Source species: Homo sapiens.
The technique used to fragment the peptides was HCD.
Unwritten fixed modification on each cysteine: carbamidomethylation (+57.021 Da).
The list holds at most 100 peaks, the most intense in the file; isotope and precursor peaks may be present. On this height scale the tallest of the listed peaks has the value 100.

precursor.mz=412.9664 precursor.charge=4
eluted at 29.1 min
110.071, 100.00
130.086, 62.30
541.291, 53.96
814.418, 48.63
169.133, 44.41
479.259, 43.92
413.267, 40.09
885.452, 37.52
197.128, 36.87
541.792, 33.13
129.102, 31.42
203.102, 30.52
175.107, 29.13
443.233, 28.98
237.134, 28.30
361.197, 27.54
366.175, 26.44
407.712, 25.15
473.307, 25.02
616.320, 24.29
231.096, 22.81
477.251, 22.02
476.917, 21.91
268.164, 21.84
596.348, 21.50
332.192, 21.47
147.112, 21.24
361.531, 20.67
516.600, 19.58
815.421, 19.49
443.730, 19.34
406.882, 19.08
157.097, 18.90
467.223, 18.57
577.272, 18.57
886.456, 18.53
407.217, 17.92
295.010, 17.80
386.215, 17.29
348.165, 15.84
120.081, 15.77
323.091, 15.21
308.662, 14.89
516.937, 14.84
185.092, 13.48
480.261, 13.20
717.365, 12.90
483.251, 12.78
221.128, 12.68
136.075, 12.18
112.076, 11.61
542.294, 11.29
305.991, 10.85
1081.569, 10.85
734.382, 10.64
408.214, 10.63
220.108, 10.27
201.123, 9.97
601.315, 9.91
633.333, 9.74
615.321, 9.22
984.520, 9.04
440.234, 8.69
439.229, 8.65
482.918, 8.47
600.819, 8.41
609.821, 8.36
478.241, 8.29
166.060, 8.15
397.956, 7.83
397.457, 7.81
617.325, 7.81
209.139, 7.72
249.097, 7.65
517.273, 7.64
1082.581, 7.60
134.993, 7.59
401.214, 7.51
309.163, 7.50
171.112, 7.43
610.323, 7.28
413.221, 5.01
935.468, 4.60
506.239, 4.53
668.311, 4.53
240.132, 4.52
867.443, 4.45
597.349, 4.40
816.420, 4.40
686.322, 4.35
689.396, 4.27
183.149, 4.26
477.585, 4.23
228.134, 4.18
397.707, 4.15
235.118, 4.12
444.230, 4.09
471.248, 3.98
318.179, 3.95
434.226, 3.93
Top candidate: TTEVHPVAPTHFGQK
Chance of being right: 99%
Theoretical neutral mass: 1647.8369 Da | Bond coverage: 12 of 14 | Precursor neutral mass: 1647.836 Da | Stretches of unproven order: E3-V4, G13-Q14
Fragment assignments: 147.112 (y1) | 332.192 (y3) | 479.259 (y4) | 240.132 (y4 2+) | 616.320 (y5) | 308.662 (y5 2+) | 717.365 (y6) | 814.418 (y7) | 407.712 (y7 2+) | 885.452 (y8) | 443.233 (y8 2+) | 984.520 (y9) | 1081.569 (y10) | 541.291 (y10 2+) | 361.197 (y10 3+) | 609.821 (y11 2+) | 406.882 (y11 3+) | 482.918 (y13 3+) | 516.600 (y14 3+) | 203.102 (b2) | 129.102 (y1-H2O) | 130.086 (y1-NH3) | 867.443 (y8-H2O) | 434.226 (y8-H2O 2+) | 600.819 (y11-H2O 2+) | 601.315 (y11-NH3 2+) | 185.092 (b2-H2O) | 175.107 (a2) | 169.133 (internal-PV-CO) | 171.112 (internal-VA) | 197.128 (internal-PV) | 209.139 (internal-VH-CO) | 231.096 (internal-TE) | 235.118 (internal-HP) | 237.134 (internal-VH) | 268.164 (internal-PVA) | 348.165 (internal-EVH-H2O) | 366.175 (internal-EVH) | 467.223 (internal-TEVH) | 668.311 (internal-PTHFGQ) | 110.071 (imm(H)) | 120.081 (imm(F)) | 309.163 (y5 2+ M+1) | 361.531 (y10 3+ M+1) | 407.217 (y11 3+ M+1) | 408.214 (y7 2+ M+1) | 443.730 (y8 2+ M+1) | 444.230 (y8 2+ M+2) | 480.261 (y4 M+1) | 483.251 (y13 3+ M+1) | 516.937 (y14 3+ M+1) | 517.273 (y14 3+ M+2) | 541.792 (y10 2+ M+1) | 542.294 (y10 2+ M+2) | 610.323 (y11 2+ M+1) | 617.325 (y5 M+1) | 815.421 (y7 M+1) | 816.420 (y7 M+2) | 886.456 (y8 M+1) | 1082.581 (y10 M+1)